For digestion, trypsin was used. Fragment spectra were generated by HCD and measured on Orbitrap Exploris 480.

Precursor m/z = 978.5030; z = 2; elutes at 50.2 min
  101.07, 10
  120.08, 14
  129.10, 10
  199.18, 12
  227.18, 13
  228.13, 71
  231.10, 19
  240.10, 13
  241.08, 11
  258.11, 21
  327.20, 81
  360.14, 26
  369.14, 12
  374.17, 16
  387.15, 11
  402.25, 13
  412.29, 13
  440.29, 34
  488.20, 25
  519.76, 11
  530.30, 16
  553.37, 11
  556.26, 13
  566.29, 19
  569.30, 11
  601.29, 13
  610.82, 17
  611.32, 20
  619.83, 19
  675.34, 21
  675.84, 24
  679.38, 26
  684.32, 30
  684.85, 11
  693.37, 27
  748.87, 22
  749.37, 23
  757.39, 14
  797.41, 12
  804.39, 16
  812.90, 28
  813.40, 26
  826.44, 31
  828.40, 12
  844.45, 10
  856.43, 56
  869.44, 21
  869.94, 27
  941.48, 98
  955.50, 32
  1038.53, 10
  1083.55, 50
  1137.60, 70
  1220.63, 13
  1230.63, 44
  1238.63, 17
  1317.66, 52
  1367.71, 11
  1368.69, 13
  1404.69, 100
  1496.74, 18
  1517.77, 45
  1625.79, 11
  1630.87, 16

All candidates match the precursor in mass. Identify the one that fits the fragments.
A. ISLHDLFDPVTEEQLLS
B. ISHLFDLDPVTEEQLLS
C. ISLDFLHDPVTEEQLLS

A, which is ISLHDLFDPVTEEQLLS. Matched b and y ions per candidate: 15 for A, 13 for B and 13 for C.

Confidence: secure, 99%
Peak assignments:
566.29 → b5
679.38 → b6
826.44 → b7
941.48 → b8
1038.53 → b9
519.76 → b9(2+)
1137.60 → b10
569.30 → b10(2+)
1238.63 → b11
619.83 → b11(2+)
1367.71 → b12
1496.74 → b13
748.87 → b13(2+)
812.90 → b14(2+)
869.44 → b15(2+)
1625.79 → y14-NH3
813.40 → y14-NH3(2+)
869.94 → y15-NH3(2+)
1220.63 → b11-H2O
610.82 → b11-H2O(2+)
675.34 → b12-H2O(2+)
804.39 → b14-NH3(2+)
360.14 → int. TEE
369.14 → int. EEQ-H2O
387.15 → int. EEQ
488.20 → int. TEEQ
556.26 → int. PVTEE
684.32 → int. PVTEEQ
101.07 → imm. Q
120.08 → imm. F
611.32 → b11-H2O(2+) isotope
675.84 → b12-H2O(2+) isotope
749.37 → b13(2+) isotope